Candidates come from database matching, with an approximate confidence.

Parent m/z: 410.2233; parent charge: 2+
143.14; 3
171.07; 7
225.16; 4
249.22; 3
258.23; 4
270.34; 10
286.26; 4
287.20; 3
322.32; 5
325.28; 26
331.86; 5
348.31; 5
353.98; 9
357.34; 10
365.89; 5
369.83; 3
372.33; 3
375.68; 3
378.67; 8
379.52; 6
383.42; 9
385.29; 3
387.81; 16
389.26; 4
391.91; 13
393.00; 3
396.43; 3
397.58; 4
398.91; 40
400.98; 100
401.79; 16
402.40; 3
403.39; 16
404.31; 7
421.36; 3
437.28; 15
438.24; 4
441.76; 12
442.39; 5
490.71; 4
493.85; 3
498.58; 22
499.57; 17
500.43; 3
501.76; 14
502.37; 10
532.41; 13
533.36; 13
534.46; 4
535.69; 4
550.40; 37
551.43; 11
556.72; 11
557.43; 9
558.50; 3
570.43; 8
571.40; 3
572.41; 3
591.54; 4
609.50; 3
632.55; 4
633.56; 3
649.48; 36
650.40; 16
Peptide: GIVLDM(ox)R
Reliability: good
Modifications: oxidation on M6 | Formula: C34H62N10O11S | Bond coverage: 4 of 6 | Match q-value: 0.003 | Observed mass: 818.432 Da | Order not fixed by the main ion series: G1-I2, M6-R7
Peak labels: 270.34 b3, 322.32 y2, 325.28 y5++, 383.42 b4, 400.98 prec-H2O++, 437.28 y3, 438.24 y3 isotope, 532.41 y4-H2O, 533.36 y4-NH3, 534.46 y4-NH3 isotope, 550.40 y4, 551.43 y4 isotope, 649.48 y5, 650.40 y5 isotope

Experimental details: The sample was prepared from Selaginella moellendorffii. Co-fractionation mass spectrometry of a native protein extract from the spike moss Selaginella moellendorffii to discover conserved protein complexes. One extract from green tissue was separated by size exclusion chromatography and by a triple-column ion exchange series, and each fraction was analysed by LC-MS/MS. The sample: run type: fraction series; material: green tissue; extract: native protein extract, size exclusion chromatography; fraction: SEC fraction 04. The protein sample was treated with trypsin for digestion. For these measurements the instrument was Orbitrap Fusion Lumos. Low-resolution MS/MS; allow 0.5 m/z on fragment masses.